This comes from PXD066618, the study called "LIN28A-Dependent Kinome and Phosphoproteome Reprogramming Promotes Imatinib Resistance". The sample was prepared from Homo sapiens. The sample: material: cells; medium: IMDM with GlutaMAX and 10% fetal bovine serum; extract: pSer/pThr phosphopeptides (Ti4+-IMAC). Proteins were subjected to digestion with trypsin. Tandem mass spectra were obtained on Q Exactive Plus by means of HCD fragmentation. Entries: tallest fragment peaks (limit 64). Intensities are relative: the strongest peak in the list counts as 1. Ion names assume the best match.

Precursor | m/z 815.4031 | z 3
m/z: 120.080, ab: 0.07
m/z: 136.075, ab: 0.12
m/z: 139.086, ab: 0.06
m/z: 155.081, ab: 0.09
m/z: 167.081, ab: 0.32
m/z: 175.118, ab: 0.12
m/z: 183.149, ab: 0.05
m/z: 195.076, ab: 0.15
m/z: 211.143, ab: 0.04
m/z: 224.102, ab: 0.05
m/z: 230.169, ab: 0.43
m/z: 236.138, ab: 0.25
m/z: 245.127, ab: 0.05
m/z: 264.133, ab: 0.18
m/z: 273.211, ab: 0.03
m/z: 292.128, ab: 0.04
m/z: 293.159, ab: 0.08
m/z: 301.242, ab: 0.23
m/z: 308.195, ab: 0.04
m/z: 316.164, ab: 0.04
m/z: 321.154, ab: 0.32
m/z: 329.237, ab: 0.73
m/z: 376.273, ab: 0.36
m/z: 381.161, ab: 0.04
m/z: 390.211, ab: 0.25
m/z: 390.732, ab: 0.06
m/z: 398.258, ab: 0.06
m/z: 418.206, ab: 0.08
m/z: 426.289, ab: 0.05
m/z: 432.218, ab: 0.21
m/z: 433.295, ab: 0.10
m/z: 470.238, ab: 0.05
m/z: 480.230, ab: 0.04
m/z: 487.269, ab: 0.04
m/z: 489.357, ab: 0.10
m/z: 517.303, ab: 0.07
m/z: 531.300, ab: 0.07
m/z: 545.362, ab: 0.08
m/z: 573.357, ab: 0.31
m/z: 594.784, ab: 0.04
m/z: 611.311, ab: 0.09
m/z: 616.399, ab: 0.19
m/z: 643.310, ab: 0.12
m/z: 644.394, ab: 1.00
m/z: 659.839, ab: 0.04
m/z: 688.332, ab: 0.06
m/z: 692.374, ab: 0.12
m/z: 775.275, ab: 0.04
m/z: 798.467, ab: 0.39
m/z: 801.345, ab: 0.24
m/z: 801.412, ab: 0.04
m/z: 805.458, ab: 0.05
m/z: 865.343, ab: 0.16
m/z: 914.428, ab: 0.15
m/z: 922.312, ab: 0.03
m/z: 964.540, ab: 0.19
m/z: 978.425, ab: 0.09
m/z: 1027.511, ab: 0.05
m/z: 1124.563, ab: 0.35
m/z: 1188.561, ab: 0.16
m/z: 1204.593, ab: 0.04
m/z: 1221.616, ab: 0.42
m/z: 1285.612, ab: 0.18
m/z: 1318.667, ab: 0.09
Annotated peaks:
175.118,y_1
432.218,y_3
865.343,y_7
978.425,y_8
1188.561,y_10
594.784,y_10^2
1285.612,y_11
643.310,y_11^2
329.237,b_1
426.289,b_2
573.357,b_3
644.394,b_4
798.467,b_6
801.345,y_7-64
914.428,y_8-64
1027.511,y_9-64
1124.563,y_10-64
1221.616,y_11-64
611.311,y_11-64^2
1318.667,y_12-64
964.540,b_8-98
301.242,a_1
545.362,a_3
616.399,a_4
155.081,PG internal
183.149,PL-28 internal
211.143,PL internal
245.127,PF internal
308.195,PPL internal
316.164,PFA internal
470.238,PFAPG internal
120.080,imm(F)
230.169,intact tag
Proposed sequence: [TMT6plex]-VPFAPGPS[Phospho]PPPLLGNM[Oxidation]DQER
Conf.: 0.99
Elemental formula: C103[13C]4H168N26[15N]O34PS
Cleavages seen: 11 of 19
From protein: GRB10-interacting GYF protein 1 (GIGYF1, O75420)
Organism: Homo sapiens
Measured neutral mass: 2443.187 Da
Residues the ladder does not order: P5-G6, P7-P9, P11-L12, G14-D17, Q18-E19